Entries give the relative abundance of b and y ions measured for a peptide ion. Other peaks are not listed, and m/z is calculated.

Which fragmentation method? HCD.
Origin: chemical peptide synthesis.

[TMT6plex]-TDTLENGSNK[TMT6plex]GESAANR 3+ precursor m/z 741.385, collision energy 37
MZ=446.245 RelativeIntensity=1000 ion=b2
MZ=1024.518 RelativeIntensity=820 ion=b16^2+
MZ=175.119 RelativeIntensity=720 ion=y1
MZ=888.956 RelativeIntensity=650 ion=y15^2+
MZ=660.377 RelativeIntensity=580 ion=b4
MZ=518.268 RelativeIntensity=520 ion=y5
MZ=789.419 RelativeIntensity=500 ion=b5
MZ=717.368 RelativeIntensity=490 ion=y12^2+
MZ=547.292 RelativeIntensity=460 ion=b3
MZ=704.332 RelativeIntensity=370 ion=y7
MZ=852.944 RelativeIntensity=340 ion=b12^2+
MZ=946.469 RelativeIntensity=290 ion=y16^2+
MZ=331.218 RelativeIntensity=220 ion=b1
MZ=759.912 RelativeIntensity=220 ion=b10^2+
MZ=903.462 RelativeIntensity=220 ion=b6
MZ=781.890 RelativeIntensity=210 ion=y13^2+
MZ=931.978 RelativeIntensity=210 ion=b14^2+
MZ=896.460 RelativeIntensity=200 ion=b13^2+
MZ=838.432 RelativeIntensity=180 ion=y14^2+
MZ=531.299 RelativeIntensity=140 ion=y8^2+
MZ=967.497 RelativeIntensity=140 ion=b15^2+
MZ=788.423 RelativeIntensity=130 ion=b11^2+
MZ=960.484 RelativeIntensity=130 ion=b7
MZ=431.236 RelativeIntensity=110 ion=y4
MZ=360.199 RelativeIntensity=100 ion=y3
MZ=588.320 RelativeIntensity=100 ion=y9^2+
MZ=631.836 RelativeIntensity=100 ion=y10^2+
MZ=1161.558 RelativeIntensity=100 ion=b9
MZ=1047.516 RelativeIntensity=90 ion=b8
MZ=1319.687 RelativeIntensity=90 ion=y11
MZ=289.162 RelativeIntensity=80 ion=y2
MZ=647.311 RelativeIntensity=80 ion=y6
MZ=1433.729 RelativeIntensity=70 ion=y12
MZ=1562.772 RelativeIntensity=50 ion=y13
MZ=1061.590 RelativeIntensity=40 ion=y8
MZ=1175.633 RelativeIntensity=40 ion=y9

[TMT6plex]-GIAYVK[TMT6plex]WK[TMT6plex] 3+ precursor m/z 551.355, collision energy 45
MZ=634.376 RelativeIntensity=1000 ion=b4
MZ=471.313 RelativeIntensity=980 ion=b3
MZ=287.192 RelativeIntensity=790 ion=b1
MZ=562.355 RelativeIntensity=740 ion=y2
MZ=376.276 RelativeIntensity=690 ion=y1
MZ=400.276 RelativeIntensity=670 ion=b2
MZ=733.445 RelativeIntensity=430 ion=b5
MZ=545.855 RelativeIntensity=120 ion=b6^2+
MZ=626.895 RelativeIntensity=100 ion=y6^2+
MZ=919.613 RelativeIntensity=100 ion=y3
MZ=591.376 RelativeIntensity=80 ion=y5^2+
MZ=460.310 RelativeIntensity=70 ion=y3^2+
MZ=509.844 RelativeIntensity=60 ion=y4^2+
MZ=1018.681 RelativeIntensity=50 ion=y4
MZ=1181.745 RelativeIntensity=30 ion=y5
MZ=683.437 RelativeIntensity=20 ion=y7^2+
MZ=1252.782 RelativeIntensity=20 ion=y6
MZ=638.895 RelativeIntensity=10 ion=b7^2+

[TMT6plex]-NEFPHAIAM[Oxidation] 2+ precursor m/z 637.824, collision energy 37
MZ=427.722 RelativeIntensity=1000 ion=b5^2+
MZ=620.324 RelativeIntensity=960 ion=b3
MZ=473.256 RelativeIntensity=380 ion=b2
MZ=463.240 RelativeIntensity=350 ion=b6^2+
MZ=717.377 RelativeIntensity=150 ion=b4
MZ=237.090 RelativeIntensity=100 ion=y2
MZ=166.053 RelativeIntensity=80 ion=y1
MZ=854.436 RelativeIntensity=80 ion=b5
MZ=519.782 RelativeIntensity=40 ion=b7^2+
MZ=344.213 RelativeIntensity=30 ion=b1
MZ=925.473 RelativeIntensity=30 ion=b6
MZ=555.301 RelativeIntensity=20 ion=b8^2+
MZ=350.174 RelativeIntensity=10 ion=y3

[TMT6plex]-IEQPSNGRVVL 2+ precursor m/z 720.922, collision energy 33
MZ=600.355 RelativeIntensity=1000 ion=b3
MZ=472.297 RelativeIntensity=810 ion=b2
MZ=556.307 RelativeIntensity=740 ion=b8^2+
MZ=343.254 RelativeIntensity=710 ion=b1
MZ=841.489 RelativeIntensity=670 ion=y8
MZ=655.375 RelativeIntensity=550 ion=b10^2+
MZ=1098.590 RelativeIntensity=490 ion=y10
MZ=969.548 RelativeIntensity=340 ion=y9
MZ=605.841 RelativeIntensity=260 ion=b9^2+
MZ=231.170 RelativeIntensity=170 ion=y2
MZ=784.440 RelativeIntensity=130 ion=b5
MZ=543.361 RelativeIntensity=90 ion=y5
MZ=898.483 RelativeIntensity=80 ion=b6
MZ=955.505 RelativeIntensity=70 ion=b7
MZ=657.404 RelativeIntensity=60 ion=y6
MZ=744.436 RelativeIntensity=60 ion=y7
MZ=697.408 RelativeIntensity=50 ion=b4
MZ=132.102 RelativeIntensity=20 ion=y1
MZ=486.340 RelativeIntensity=20 ion=y4

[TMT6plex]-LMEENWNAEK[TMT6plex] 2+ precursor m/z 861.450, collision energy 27
MZ=376.276 RelativeIntensity=1000 ion=y1
MZ=343.254 RelativeIntensity=930 ion=b1
MZ=603.337 RelativeIntensity=580 ion=b3
MZ=474.295 RelativeIntensity=500 ion=b2
MZ=846.423 RelativeIntensity=500 ion=b5
MZ=690.398 RelativeIntensity=440 ion=y4
MZ=732.380 RelativeIntensity=440 ion=b4
MZ=576.355 RelativeIntensity=380 ion=y3
MZ=505.318 RelativeIntensity=360 ion=y2
MZ=990.521 RelativeIntensity=350 ion=y6
MZ=876.478 RelativeIntensity=340 ion=y5
MZ=1379.646 RelativeIntensity=300 ion=y9
MZ=1119.563 RelativeIntensity=290 ion=y7
MZ=1346.625 RelativeIntensity=290 ion=b9
MZ=1248.606 RelativeIntensity=240 ion=y8
MZ=1032.502 RelativeIntensity=200 ion=b6
MZ=1146.545 RelativeIntensity=190 ion=b7
MZ=1217.582 RelativeIntensity=160 ion=b8

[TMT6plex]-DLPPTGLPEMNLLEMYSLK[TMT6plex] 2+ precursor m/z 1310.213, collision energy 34
MZ=458.281 RelativeIntensity=1000 ion=b2
MZ=1081.576 RelativeIntensity=970 ion=y17^2+
MZ=345.197 RelativeIntensity=920 ion=b1
MZ=923.540 RelativeIntensity=520 ion=b7
MZ=376.276 RelativeIntensity=400 ion=y1
MZ=1696.885 RelativeIntensity=320 ion=y12
MZ=555.334 RelativeIntensity=300 ion=b3
MZ=576.392 RelativeIntensity=260 ion=y3
MZ=810.456 RelativeIntensity=250 ion=b6
MZ=870.496 RelativeIntensity=210 ion=y5
MZ=739.455 RelativeIntensity=180 ion=y4
MZ=489.360 RelativeIntensity=160 ion=y2
MZ=999.538 RelativeIntensity=150 ion=y6
MZ=1112.622 RelativeIntensity=150 ion=y7
MZ=753.434 RelativeIntensity=90 ion=b5
MZ=1225.706 RelativeIntensity=90 ion=y8
MZ=1339.749 RelativeIntensity=80 ion=y9
MZ=1470.790 RelativeIntensity=80 ion=y10
MZ=1149.635 RelativeIntensity=60 ion=b9
MZ=1507.803 RelativeIntensity=50 ion=b12
MZ=1033.049 RelativeIntensity=40 ion=y16^2+
MZ=1866.991 RelativeIntensity=30 ion=y14

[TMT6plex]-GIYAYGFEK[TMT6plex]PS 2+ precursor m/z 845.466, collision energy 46
MZ=287.192 RelativeIntensity=1000 ion=b1
MZ=400.276 RelativeIntensity=680 ion=b2
MZ=563.339 RelativeIntensity=530 ion=b3
MZ=634.376 RelativeIntensity=320 ion=b4
MZ=854.461 RelativeIntensity=110 ion=b6
MZ=797.440 RelativeIntensity=90 ion=b5
MZ=203.103 RelativeIntensity=80 ion=y2
MZ=560.361 RelativeIntensity=30 ion=y3
MZ=1001.529 RelativeIntensity=20 ion=b7
MZ=893.493 RelativeIntensity=10 ion=y6
MZ=1130.572 RelativeIntensity=10 ion=b8

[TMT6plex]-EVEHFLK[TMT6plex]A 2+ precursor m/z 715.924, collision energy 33
MZ=671.400 RelativeIntensity=1000 ion=b7^2+
MZ=587.324 RelativeIntensity=610 ion=b3
MZ=707.465 RelativeIntensity=600 ion=y4
MZ=359.213 RelativeIntensity=560 ion=b1
MZ=844.524 RelativeIntensity=470 ion=y5
MZ=724.383 RelativeIntensity=450 ion=b4
MZ=458.281 RelativeIntensity=430 ion=b2
MZ=560.397 RelativeIntensity=410 ion=y3
MZ=447.313 RelativeIntensity=400 ion=y2
MZ=973.567 RelativeIntensity=330 ion=y6
MZ=871.451 RelativeIntensity=320 ion=b5
MZ=984.535 RelativeIntensity=220 ion=b6
MZ=1072.635 RelativeIntensity=210 ion=y7
MZ=422.766 RelativeIntensity=60 ion=y5^2+